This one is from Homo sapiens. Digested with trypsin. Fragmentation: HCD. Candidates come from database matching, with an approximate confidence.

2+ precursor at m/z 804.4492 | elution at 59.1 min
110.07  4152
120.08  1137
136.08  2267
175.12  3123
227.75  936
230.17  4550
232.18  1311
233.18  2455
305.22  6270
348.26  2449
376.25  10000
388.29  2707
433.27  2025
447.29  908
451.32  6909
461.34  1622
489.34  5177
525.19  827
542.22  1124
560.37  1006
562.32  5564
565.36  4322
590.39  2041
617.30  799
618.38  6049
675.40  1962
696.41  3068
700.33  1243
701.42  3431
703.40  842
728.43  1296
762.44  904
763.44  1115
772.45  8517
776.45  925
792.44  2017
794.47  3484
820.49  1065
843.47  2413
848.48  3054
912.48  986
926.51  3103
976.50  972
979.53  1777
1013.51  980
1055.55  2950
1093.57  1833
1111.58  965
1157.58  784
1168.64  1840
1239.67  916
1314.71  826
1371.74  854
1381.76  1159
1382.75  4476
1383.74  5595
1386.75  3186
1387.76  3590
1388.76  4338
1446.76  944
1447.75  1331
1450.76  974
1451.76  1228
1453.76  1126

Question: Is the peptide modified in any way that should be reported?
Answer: Yes. Modification(s): a TMTpro tag on the N-terminus, oxidation on M4 and a TMTpro tag on K8.

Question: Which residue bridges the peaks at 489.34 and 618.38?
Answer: Measured gap 129.04 versus residue mass 129.04: a match to glutamate (E).

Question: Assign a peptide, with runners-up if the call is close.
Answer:
1. (tmtpro)-AIEM(ox)FMNK(tmtpro) (confidence 90%)

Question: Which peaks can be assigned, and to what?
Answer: imm F at 120.08; intact tag at 305.22; a1 at 348.26; b1 at 376.25; y1 at 451.32; a2 at 461.34; b2 at 489.34; y2 at 565.36; a3 at 590.39; b3 at 618.38; y3 at 696.41; b4-CH4SO at 701.42; prec-CH4SO^2 at 772.45; y4 at 843.47; b5-CH4SO at 848.48; b5 at 912.48; y5-CH4SO at 926.51; b6-CH4SO at 979.53; y6-CH4SO at 1055.55; b7-CH4SO at 1093.57; b7 at 1157.58; y7-CH4SO at 1168.64